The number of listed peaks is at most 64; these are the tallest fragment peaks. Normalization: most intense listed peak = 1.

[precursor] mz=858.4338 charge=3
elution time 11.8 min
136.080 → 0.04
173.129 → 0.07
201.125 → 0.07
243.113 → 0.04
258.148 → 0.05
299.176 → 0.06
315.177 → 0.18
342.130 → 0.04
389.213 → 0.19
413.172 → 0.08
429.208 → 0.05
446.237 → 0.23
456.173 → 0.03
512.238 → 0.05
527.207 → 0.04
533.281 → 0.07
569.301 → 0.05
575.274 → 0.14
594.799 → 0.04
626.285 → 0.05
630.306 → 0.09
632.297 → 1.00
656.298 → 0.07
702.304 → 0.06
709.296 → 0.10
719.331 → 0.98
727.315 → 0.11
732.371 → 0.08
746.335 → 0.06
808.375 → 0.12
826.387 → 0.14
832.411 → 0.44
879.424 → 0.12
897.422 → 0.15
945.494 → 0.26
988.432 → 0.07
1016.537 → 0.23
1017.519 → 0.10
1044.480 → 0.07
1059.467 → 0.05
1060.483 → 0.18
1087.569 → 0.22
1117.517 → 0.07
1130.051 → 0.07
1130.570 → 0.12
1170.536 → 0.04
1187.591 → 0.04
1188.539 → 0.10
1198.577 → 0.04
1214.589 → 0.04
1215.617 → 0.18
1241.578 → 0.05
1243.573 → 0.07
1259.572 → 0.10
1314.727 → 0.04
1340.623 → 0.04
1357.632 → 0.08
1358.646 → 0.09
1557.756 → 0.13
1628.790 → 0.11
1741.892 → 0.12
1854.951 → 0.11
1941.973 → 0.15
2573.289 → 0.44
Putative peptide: SINPDEAVAYGAAVQAAILSGEGNQK
Confidence: confident
Competing matches: none found
Molecular formula: C110H177N31O40 | Calculated mass: 2572.2769 Da | Precursor error: +1.0 ppm | Share of listed intensity explained: 75% | Observed mass: 2572.280 Da
What each peak is: 173.129 [a2] | 201.125 [b2] | 258.148 [y2-17] | 342.130 [internal PDE] | 389.213 [y3] | 429.208 [y4-17] | 446.237 [y4] | 456.173 [internal NPDE] | 575.274 [y5] | 632.297 [y6] | 656.298 [b6] | 702.304 [y7-17] | 719.331 [y7] | 727.315 [b7] | 808.375 [b8-18] | 826.387 [b8] | 832.411 [y8] | 879.424 [b9-18] | 897.422 [b9] | 945.494 [y9] | 1016.537 [y10] | 1060.483 [b10] | 1087.569 [y11] | 1117.517 [b11] | 1130.051 [y23^2] | 1170.536 [b12-18] | 1188.539 [b12] | 1198.577 [y12-17] | 1215.617 [y12] | 1241.578 [b13-18] | 1259.572 [b13] | 1314.727 [y13] | 1340.623 [b14-18] | 1358.646 [b14] | 1557.756 [b16] | 1628.790 [b17] | 1741.892 [b18] | 1854.951 [b19] | 1941.973 [b20]

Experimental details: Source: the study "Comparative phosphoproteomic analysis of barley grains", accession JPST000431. Conditions of this sample: organism: Hordeum vulgare; material: seed embryo; extract: phosphopeptide enrichment (HAMMOC). Protease used: trypsin. The spectra were recorded on TripleTOF 5600.